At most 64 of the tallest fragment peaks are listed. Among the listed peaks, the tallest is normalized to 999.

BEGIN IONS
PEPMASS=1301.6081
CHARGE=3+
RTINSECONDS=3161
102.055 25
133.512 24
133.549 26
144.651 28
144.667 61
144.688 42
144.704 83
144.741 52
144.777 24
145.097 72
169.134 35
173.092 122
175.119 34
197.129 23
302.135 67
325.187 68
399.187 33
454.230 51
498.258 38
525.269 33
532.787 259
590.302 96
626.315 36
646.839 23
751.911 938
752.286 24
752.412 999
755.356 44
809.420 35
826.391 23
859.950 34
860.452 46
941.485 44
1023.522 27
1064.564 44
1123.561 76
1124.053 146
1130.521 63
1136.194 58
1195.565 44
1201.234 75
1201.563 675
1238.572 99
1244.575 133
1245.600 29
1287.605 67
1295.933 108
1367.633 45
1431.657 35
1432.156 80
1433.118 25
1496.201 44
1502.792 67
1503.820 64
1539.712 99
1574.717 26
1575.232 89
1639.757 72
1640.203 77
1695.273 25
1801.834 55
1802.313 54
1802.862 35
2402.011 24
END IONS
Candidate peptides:
#1 TAEPVQEASKEENEDNSYYTDPLIDAAMEIFRAR (99%)
Modified residues: none
Calculated mass: 3901.7952 Da
Error: +1.9 ppm
Explained intensity: 64%
Bond coverage: 18 of 33
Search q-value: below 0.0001
Taxon: Akkermansia muciniphila
Precursor neutral mass: 3901.802 Da
Residues the ladder does not order: T1-A2, S9-K10, E11-N13, E14-D15, N16-Y18, P22-L23, A26-A33
Peak assignments:
102.06  imm. E
145.10  a2
173.09  b2
175.12  y1
302.14  b3
325.19  int PVQ
399.19  b4
454.23  int EPVQ
498.26  b5
525.27  int PVQEA
532.79  y9^2
590.30  y10^2
626.32  b6
646.84  y11^2
751.91  y13^2
752.41  y13^2 iso1
755.36  b7
809.42  y14^2
826.39  b8
859.95  y15^2
860.45  y15^2 iso1
941.49  y16^2
1023.52  b10-H2O
1064.56  y9
1123.56  y19^2
1124.05  y19^2 iso1
1201.23  y31^3
1245.60  y21^2
1295.93  p-NH3^3
1431.66  y24^2
1432.16  y24^2 iso1
1502.79  y13
1574.72  y27^2
1575.23  y27^2 iso1

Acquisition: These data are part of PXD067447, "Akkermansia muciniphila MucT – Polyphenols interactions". Sampled organism(s): Akkermansia muciniphila ATCC BAA-835. Sample conditions: strain: MucT (ATCC BAA-835); material: cells; medium: basal medium; treatment: vehicle control; time: 12 h. Proteolytic enzyme: trypsin. Acquisition details: instrument Orbitrap Exploris 480, fragmentation HCD.